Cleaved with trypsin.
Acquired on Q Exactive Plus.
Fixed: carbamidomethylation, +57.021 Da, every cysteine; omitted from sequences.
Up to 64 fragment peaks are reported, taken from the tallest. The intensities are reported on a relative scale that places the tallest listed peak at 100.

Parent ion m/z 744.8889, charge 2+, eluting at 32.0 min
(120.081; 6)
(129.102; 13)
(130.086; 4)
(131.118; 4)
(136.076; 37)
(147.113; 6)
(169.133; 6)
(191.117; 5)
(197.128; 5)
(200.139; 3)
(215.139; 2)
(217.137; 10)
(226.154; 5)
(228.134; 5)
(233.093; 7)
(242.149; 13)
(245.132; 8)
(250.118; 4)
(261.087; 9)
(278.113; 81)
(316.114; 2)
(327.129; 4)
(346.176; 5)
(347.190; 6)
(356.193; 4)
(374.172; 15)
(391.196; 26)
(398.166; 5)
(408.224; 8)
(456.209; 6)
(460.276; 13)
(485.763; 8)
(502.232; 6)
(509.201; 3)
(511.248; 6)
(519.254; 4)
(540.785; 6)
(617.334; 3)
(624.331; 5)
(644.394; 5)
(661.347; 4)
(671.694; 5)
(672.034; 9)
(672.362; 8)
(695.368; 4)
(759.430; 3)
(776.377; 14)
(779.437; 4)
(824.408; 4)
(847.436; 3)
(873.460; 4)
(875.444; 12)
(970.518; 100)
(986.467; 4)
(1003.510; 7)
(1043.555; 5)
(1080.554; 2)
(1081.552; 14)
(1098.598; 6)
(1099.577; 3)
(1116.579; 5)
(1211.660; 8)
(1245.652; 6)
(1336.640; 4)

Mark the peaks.
y1 147.113, y3 347.190, y4 460.276, y6 644.394, y7 759.430, y8 873.460, y9 970.518, y9^2+ 485.763, y11 1211.660, b2 278.113, b3 391.196, b4 519.254, y1-H2O 129.102, y1-NH3 130.086, y10-NH3 1081.552, y10-H2O^2+ 540.785, b2-NH3 261.087, b3-NH3 374.172, b4-NH3 502.232, a2 250.118, internal NL-CO 200.139, internal NL 228.134, internal LQ 242.149, internal PND 327.129, internal NLQ 356.193, internal PNDA 398.166, internal PNDAI 511.248, internal PNDAIL 624.331, Imm-Y 136.076

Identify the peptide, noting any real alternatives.
YNLQPNDAILAEK
Assignment confidence: 99%